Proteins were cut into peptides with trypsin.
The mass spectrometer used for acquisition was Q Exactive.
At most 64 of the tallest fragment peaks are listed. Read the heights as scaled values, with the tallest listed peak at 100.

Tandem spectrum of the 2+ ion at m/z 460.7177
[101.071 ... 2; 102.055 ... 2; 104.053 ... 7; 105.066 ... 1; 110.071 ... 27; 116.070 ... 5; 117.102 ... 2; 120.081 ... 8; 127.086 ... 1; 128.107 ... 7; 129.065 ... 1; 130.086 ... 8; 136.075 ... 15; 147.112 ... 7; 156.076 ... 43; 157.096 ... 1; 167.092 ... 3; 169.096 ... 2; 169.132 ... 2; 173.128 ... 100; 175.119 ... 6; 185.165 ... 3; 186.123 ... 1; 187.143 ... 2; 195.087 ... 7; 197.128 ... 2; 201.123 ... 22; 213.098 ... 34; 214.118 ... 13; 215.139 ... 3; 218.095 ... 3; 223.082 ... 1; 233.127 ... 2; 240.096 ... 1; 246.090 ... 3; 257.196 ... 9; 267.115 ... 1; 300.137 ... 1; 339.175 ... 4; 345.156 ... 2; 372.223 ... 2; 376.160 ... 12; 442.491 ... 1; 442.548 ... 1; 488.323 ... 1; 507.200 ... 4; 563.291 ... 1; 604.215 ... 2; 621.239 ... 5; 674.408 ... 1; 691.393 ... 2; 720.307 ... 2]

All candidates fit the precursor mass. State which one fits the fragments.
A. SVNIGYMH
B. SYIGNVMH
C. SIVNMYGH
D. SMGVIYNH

SIVNMYGH, option C.

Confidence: confident
Identified fragments:
156.076 y1
213.098 y2
376.160 y3
507.200 y4
621.239 y5
720.307 y6
201.123 b2
195.087 y2-H2O
604.215 y5-NH3
173.128 a2
186.123 internal-VN-CO
214.118 internal-VN
218.095 internal-NM-CO
246.090 internal-NM
345.156 internal-VNM
104.053 imm(M)
110.071 imm(H)
136.075 imm(Y)